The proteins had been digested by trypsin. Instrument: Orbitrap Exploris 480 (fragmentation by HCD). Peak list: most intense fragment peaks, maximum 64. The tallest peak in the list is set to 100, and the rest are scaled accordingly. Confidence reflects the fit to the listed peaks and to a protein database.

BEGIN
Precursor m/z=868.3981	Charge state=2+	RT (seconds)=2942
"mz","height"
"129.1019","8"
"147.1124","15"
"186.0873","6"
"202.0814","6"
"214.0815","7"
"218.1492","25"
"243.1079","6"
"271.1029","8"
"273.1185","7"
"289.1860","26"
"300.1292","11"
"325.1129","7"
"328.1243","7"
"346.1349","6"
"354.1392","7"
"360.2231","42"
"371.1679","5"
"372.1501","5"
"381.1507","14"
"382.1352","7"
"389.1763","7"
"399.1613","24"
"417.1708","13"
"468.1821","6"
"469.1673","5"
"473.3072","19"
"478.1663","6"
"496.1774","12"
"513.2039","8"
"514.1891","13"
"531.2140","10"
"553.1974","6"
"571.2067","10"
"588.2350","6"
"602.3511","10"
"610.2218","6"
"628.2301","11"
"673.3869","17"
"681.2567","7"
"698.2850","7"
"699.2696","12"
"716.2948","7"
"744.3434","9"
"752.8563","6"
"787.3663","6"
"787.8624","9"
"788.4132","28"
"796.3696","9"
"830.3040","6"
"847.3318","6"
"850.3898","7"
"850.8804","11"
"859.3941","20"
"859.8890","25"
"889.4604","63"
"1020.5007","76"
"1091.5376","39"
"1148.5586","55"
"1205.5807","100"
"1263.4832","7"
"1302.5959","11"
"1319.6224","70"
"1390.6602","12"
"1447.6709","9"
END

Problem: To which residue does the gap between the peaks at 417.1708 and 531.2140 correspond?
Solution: Observed 114.0432, residue mass 114.0429, matched to asparagine (N).

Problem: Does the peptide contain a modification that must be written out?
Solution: Nope.

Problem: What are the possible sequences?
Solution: GSSGGANGGAMTDAEIAAAK
Conf.: 0.99
Next best: none

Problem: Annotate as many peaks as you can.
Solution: y(13) = 1205.5807; y(10) = 1020.5007; y(14) = 1319.6224; y(9) = 889.4604; y(12) = 1148.5586; y(4) = 360.2231; y(11) = 1091.5376; y(8) = 788.4132; y(3) = 289.1860; precursor-NH3²⁺ = 859.8890; y(2) = 218.1492; b(6)-H2O = 399.1613; precursor-H2O²⁺ = 859.3941; y(5) = 473.3072; y(7) = 673.3869; y(1) = 147.1124; b(6) = 417.1708; b(7)-NH3 = 514.1891; y(15) = 1390.6602; b(10)-NH3 = 699.2696; b(9)-NH3 = 628.2301; internal GGAN = 300.1292; y(14)-NH3 = 1302.5959; b(8)-NH3 = 571.2067; y(6) = 602.3511; b(7) = 531.2140; y(17)-NH3²⁺ = 744.3434; y(18)-NH3²⁺ = 787.8624; y(16) = 1447.6709; y(18)²⁺ = 796.3696; y(1)-H2O = 129.1019; b(4)-H2O = 271.1029; b(7)-H2O = 513.2039; b(10) = 716.2948; b(10)-H2O = 698.2850; b(5)-H2O = 328.1243; b(3)-H2O = 214.0815; internal SGGA = 273.1185; b(15) = 1263.4832; a(6) = 389.1763; b(11) = 847.3318; b(8) = 588.2350; internal SGG = 202.0814; b(11)-NH3 = 830.3040; b(5) = 346.1349; y(18)-H2O²⁺ = 787.3663; internal GAN = 243.1079; internal AN = 186.0873; y(17)²⁺ = 752.8563

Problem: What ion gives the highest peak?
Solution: The signal at m/z 1205.5807 is annotated y(13): the last 13 residues (GGAMTDAEIAAAK), charge 1+.

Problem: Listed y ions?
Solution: y1, y2, y3, y4, y5, y6, y7, y8, y9, y10, y11, y12, y13, y14, y15, y16, y17 and y18.

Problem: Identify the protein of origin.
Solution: TonB-dependent receptor (DWX27_11340, A0AAQ0LMB8, Bacteroides intestinalis), residues 276 to 295; the same sequence is also encoded elsewhere (other genes: 2).

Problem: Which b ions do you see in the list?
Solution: b5, b6, b7, b8, b10, b11 and b15.